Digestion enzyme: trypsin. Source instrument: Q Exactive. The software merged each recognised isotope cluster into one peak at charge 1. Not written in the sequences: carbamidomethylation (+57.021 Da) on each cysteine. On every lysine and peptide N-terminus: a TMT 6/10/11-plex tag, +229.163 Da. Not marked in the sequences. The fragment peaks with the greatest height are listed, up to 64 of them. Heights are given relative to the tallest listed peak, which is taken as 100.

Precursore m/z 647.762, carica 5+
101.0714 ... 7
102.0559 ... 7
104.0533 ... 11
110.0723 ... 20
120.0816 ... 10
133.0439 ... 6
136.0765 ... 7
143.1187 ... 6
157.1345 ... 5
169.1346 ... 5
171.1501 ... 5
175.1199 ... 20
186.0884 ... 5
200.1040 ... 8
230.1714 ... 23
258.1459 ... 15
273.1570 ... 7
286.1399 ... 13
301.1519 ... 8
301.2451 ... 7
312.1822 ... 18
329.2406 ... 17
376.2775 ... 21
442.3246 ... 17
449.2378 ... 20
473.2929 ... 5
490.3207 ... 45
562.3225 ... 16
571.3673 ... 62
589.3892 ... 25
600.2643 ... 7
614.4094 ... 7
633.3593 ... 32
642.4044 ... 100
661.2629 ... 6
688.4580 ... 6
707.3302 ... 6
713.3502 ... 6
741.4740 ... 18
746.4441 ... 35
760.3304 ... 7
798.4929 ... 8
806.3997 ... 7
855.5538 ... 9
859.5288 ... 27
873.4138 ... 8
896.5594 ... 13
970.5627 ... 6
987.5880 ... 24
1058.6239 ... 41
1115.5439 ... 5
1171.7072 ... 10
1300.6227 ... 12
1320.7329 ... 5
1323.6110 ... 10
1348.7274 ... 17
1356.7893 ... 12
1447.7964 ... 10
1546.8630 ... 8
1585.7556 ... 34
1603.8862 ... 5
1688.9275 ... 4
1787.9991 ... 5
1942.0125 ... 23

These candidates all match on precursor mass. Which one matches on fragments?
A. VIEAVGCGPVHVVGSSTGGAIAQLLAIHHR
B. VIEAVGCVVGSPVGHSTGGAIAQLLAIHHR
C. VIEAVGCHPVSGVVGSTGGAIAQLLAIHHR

The answer is VIEAVGCGPVHVVGSSTGGAIAQLLAIHHR, option A. Ion matches (b and y): 23 for A, 17 for B and 17 for C.

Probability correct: 99%
Fragment assignments:
- b4, 642.4044
- b3, 571.3673
- y9, 1058.6239
- y6, 746.4441
- y5, 633.3593
- y7, 859.5288
- y8, 987.5880
- tag ion, 230.1714
- y1, 175.1199
- y3, 449.2378
- imm. H, 110.0723
- y2, 312.1822
- b5, 741.4740
- b1, 329.2406
- b11, 1348.7274
- b2, 442.3246
- y4, 562.3225
- y13, 1356.7893
- b12, 1447.7964
- y10, 1171.7072
- int AQ, 200.1040
- b6, 798.4929
- b13, 1546.8630
- imm. E, 102.0559
- a1, 301.2451
- imm. Q, 101.0714
- a4, 614.4094
- y8-NH3, 970.5627
- imm. C(cam), 133.0439
- a11, 1320.7329
- y18, 1787.9991
- b14, 1603.8862
- int GGA, 186.0884
- y17, 1688.9275